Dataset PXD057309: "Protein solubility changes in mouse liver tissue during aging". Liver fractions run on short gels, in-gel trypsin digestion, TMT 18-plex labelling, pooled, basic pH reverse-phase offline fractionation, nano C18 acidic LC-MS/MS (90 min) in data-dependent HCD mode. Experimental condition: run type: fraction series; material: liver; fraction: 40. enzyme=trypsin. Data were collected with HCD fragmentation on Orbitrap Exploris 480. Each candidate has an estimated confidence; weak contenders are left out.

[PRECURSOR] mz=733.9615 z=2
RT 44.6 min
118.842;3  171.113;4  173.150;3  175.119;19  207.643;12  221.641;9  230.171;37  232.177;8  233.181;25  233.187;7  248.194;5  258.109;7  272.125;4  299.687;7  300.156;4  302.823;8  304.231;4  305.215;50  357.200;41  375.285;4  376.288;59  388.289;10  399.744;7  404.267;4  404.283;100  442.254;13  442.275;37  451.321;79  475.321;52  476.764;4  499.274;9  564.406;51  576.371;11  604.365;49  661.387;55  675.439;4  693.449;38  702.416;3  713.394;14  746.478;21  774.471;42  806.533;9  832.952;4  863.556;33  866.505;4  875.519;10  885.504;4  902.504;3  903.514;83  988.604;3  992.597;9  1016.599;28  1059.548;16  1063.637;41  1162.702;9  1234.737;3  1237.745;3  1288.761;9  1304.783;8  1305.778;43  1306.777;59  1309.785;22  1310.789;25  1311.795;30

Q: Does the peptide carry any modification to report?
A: Yes, it has a TMTpro tag on the N-terminus and a TMTpro tag on K8.

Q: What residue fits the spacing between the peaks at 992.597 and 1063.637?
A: The observed gap, 71.040, agrees with the residue mass of alanine (A), 71.037.

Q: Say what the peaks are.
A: 171.11 is internal-GL | 258.11 is internal-AEG | 300.16 is internal-EGL | 305.22 is tag ion | 376.29 is a1 | 404.28 is b1 | 451.32 is y1 | 475.32 is b2 | 564.41 is y2 | 576.37 is a3 | 604.37 is b3 | 661.39 is b4 | 675.44 is y3-H2O | 693.45 is y3 | 746.48 is a5 | 774.47 is b5 | 806.53 is y4 | 863.56 is y5 | 875.52 is a6 | 885.50 is b6-H2O | 903.51 is b6 | 988.60 is a7 | 992.60 is y6 | 1016.60 is b7 | 1063.64 is y7

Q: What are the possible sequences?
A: [TMTpro]-VAEGLELK[TMTpro]
Confidence in the match: very high